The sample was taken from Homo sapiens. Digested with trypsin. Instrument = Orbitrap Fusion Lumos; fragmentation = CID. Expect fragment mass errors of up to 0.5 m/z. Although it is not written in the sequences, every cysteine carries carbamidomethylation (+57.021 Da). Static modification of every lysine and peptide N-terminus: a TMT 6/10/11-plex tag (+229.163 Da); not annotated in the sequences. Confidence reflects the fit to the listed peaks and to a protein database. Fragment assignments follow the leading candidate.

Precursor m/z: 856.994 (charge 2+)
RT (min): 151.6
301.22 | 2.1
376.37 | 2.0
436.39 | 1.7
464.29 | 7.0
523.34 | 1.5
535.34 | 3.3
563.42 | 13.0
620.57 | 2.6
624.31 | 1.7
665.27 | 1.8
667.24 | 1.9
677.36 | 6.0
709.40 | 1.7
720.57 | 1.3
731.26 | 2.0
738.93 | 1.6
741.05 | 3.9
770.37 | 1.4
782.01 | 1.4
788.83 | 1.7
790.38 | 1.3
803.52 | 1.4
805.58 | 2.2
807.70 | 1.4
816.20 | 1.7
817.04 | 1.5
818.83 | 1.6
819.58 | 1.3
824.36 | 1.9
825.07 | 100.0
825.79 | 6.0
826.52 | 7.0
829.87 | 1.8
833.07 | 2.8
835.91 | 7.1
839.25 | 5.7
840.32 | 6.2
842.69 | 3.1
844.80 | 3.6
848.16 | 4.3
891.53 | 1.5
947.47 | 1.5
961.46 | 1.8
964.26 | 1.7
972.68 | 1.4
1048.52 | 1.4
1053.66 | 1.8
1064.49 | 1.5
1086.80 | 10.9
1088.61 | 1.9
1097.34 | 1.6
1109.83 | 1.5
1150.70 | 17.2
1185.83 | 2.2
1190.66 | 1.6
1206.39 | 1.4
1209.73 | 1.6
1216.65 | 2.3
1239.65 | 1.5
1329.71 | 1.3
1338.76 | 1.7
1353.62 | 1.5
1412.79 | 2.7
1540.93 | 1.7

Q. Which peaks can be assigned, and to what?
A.
376.37  y1 +K
1150.70  y8
1412.79  y10 +YV
301.22  b1 +A
464.29  b2 +Y
563.42  b3 +V
731.26  b5 +PA
826.52  b6-H2O
535.34  a3
848.16  prec-H2O(2+)

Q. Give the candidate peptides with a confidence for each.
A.
- AYVPALQM[Oxidation]AFK [secure, 99%]

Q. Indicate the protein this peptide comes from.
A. DNA-dependent protein kinase catalytic subunit (PRKDC, P78527), residues 747 to 757.

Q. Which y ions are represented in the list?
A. y1, y8 and y10.

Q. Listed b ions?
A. b1, b2, b3 and b5.